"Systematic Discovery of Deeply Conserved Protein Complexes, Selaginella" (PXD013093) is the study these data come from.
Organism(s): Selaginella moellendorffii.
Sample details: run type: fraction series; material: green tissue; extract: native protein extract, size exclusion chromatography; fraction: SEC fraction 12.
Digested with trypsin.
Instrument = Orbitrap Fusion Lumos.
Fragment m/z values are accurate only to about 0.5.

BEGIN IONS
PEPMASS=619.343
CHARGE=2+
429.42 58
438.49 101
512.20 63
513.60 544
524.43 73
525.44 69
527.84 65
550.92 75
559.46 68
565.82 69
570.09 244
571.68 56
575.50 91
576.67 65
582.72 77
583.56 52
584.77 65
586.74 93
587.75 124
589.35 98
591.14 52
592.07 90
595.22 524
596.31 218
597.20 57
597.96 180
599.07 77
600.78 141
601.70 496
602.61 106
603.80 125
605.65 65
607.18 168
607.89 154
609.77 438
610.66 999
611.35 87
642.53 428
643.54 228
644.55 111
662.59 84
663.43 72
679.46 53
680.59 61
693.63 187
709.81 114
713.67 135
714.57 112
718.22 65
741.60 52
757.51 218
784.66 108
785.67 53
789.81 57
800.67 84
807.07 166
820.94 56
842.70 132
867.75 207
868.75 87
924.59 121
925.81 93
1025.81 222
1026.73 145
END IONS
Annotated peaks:
438.49 y4+
513.60 y11++
610.66 precursor-H2O++
642.53 b7+
643.54 b7+ isotope
713.67 b8+
800.67 b9+
867.75 y9+
868.75 y9+ isotope
924.59 y10+
1025.81 y11+
1026.73 y11+ isotope
Rank 1: LVTGPSSASPPPK (0.95)
Formula: C55H92N14O18
Calculated monoisotopic mass: 1236.6714 Da
Matched intensity: 34%
Backbone bonds with an ion: 6 of 12
Source protein: MINDY deubiquitinase domain-containing protein (SELMODRAFT_437710, D8QP19)
Protein's organism: Selaginella moellendorffii
Residues the ladder does not order: L1-V2, P5-S7, P10-K13